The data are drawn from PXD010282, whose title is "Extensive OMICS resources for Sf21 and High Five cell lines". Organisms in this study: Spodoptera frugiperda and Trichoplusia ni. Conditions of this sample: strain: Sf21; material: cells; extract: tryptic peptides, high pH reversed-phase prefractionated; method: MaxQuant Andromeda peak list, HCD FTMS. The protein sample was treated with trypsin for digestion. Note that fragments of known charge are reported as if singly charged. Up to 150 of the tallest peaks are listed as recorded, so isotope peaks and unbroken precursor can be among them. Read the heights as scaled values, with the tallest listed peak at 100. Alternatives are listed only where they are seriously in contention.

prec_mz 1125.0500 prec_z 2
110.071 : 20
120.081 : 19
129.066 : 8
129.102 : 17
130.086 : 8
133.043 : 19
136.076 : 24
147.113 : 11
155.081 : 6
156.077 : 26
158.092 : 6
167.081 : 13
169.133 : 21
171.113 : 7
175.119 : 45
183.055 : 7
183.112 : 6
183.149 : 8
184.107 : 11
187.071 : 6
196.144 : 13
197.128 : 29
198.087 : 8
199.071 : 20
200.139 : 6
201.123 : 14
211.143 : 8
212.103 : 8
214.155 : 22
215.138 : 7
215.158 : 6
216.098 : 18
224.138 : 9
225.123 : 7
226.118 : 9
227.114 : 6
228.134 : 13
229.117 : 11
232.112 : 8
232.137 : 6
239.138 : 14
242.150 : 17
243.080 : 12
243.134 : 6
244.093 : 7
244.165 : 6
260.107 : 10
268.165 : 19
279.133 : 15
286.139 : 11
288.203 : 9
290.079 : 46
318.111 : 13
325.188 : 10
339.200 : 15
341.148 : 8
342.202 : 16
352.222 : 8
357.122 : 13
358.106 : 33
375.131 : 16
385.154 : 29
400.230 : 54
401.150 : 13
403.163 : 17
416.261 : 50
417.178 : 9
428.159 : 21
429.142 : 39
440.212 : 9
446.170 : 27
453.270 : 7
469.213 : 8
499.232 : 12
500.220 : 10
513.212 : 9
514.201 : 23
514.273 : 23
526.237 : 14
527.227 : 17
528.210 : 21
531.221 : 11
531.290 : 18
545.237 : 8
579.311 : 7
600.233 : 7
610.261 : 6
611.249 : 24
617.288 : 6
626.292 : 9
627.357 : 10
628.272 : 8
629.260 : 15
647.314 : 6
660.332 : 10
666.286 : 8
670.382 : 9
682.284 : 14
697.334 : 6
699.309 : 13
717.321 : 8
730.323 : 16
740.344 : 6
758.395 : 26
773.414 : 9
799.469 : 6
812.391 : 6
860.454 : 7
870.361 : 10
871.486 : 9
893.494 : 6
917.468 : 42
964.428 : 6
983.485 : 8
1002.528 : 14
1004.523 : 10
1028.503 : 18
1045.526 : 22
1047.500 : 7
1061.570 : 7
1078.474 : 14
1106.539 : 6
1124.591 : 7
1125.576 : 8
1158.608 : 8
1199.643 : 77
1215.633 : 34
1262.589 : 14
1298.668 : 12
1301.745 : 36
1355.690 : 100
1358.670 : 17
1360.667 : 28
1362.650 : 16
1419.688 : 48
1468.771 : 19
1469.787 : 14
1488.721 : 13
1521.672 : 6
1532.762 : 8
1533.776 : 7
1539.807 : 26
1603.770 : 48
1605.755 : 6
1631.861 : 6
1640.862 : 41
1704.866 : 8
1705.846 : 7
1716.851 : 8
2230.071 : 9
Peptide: QMDAVTAIGM(+15.99)GLQGSLEDQLR 99%
Modifications: oxidation on M10
Chemical formula: C92H157N27O34S2
Precursor mass error: +1.2 ppm
Explained intensity: 38%
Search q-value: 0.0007
Precursor neutral mass: 2248.085 Da
Ion assignments: 158.09 (y1-NH3+); 175.12 (y1+); 232.11 (a2+); 242.15 (internal AIG); 243.08 (b2-NH3+); 260.11 (b2+); 286.14 (internal DAV); 288.20 (y2+); 318.11 (internal MDA); 357.12 (b3-H2O+); 358.11 (b3-NH3+); 375.13 (b3+); 416.26 (y3+); 417.18 (internal MDAV); 428.16 (b4-H2O+); 429.14 (b4-NH3+); 446.17 (b4+); 527.23 (b5-H2O+); 528.21 (b5-NH3+); 531.29 (y4+); 545.24 (b5+); 628.27 (b6-H2O+); 629.26 (b6-NH3+); 660.33 (y5+); 699.31 (b7-H2O+); 717.32 (b7+); 773.41 (y6+); 812.39 (b8-H2O+); 860.45 (y7+); 917.47 (y8+); 1028.50 (y9-NH3+); 1045.53 (y9+); 1158.61 (y10+); 1215.63 (y11+); 1298.67 (y12-CH4SO+); 1355.69 (y13-CH4SO+); 1419.69 (y13+); 1468.77 (y14-CH4SO+); 1469.79 (y14-CH4SO+ isotope); 1532.76 (y14+); 1533.78 (y14+ isotope); 1539.81 (y15-CH4SO+); 1640.86 (y16-CH4SO+); 1704.87 (y16+)